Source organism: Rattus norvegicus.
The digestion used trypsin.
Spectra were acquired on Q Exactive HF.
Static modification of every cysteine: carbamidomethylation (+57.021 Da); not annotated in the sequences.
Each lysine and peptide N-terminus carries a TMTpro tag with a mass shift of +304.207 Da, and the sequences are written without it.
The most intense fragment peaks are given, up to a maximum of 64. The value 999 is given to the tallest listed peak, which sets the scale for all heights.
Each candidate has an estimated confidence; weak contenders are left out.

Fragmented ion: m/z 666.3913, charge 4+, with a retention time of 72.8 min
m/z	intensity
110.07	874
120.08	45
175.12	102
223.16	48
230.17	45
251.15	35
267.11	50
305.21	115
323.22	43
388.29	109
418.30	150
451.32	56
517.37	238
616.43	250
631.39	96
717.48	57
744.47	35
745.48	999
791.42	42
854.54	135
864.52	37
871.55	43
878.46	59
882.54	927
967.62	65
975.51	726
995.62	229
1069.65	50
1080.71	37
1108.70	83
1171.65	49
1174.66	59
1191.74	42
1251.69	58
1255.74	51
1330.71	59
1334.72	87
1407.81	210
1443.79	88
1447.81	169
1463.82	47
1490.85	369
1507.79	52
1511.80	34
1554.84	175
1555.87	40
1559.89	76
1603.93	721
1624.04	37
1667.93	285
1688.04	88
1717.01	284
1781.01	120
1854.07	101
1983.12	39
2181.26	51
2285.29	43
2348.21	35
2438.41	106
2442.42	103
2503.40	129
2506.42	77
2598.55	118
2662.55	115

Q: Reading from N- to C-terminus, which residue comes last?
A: Arginine (R)

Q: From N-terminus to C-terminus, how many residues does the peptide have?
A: It has 17 residues.

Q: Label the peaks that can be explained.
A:
m/z 175.12: y1 +R
m/z 631.39: y5
m/z 791.42: y6 +C
m/z 878.46: y7 +S
m/z 975.51: y8 +P
m/z 1407.81: y9 +K
m/z 1554.84: y10 +M[Oxidation]
m/z 1667.93: y11 +I
m/z 1781.01: y12 +I
m/z 418.30: b1 +I
m/z 517.37: b2 +V
m/z 616.43: b3 +V
m/z 745.48: b4 +E
m/z 882.54: b5 +H
m/z 995.62: b6 +I
m/z 1108.70: b7 +I
m/z 1255.74: b8 +M[Oxidation]
m/z 1688.04: b9 +K
m/z 1490.85: y10-CH4SO
m/z 1603.93: y11-CH4SO
m/z 1717.01: y12-CH4SO
m/z 1854.07: y13-CH4SO
m/z 1983.12: y14-CH4SO
m/z 2181.26: y16-CH4SO
m/z 864.52: b5-H2O
m/z 1191.74: b8-CH4SO
m/z 1624.04: b9-CH4SO
m/z 717.48: a4
m/z 854.54: a5
m/z 967.62: a6
m/z 1080.71: a7
m/z 2662.55: p
m/z 223.16: int HI-CO
m/z 251.15: int HI
m/z 267.11: int EH
m/z 110.07: Imm-H
m/z 120.08: Imm-F
m/z 305.21: intact tag

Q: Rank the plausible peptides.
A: IVVEHIIM[Oxidation]KPSCPLFVR (0.99)